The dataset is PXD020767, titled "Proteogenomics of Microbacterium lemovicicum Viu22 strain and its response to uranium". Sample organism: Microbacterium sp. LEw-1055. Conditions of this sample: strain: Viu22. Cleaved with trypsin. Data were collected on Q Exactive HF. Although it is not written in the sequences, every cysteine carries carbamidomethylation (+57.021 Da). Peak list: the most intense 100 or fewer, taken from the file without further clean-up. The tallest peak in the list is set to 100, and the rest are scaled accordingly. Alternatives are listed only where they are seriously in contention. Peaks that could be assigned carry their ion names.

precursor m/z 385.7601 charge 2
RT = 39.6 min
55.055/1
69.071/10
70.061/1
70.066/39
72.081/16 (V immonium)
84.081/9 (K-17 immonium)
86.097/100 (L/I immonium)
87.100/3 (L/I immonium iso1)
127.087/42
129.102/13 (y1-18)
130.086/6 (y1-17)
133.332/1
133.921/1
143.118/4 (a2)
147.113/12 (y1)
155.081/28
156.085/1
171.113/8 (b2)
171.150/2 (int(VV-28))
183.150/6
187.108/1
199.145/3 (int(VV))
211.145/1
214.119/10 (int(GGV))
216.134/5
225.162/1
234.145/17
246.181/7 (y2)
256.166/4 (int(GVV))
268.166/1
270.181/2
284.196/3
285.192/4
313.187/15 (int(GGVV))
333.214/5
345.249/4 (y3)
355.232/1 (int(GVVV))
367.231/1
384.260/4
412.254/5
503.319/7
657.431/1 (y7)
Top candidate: IGGVVVVK
Certainty: 85%
Not ruled out: LAVAGIVK, probability 10%
Different peptides fit this precursor.
Chemical formula: C36H67N9O9; Monoisotopic mass: 769.5062 Da; Precursor mass error: -0.7 ppm; Bond coverage: 5 of 7; Observed mass: 769.506 Da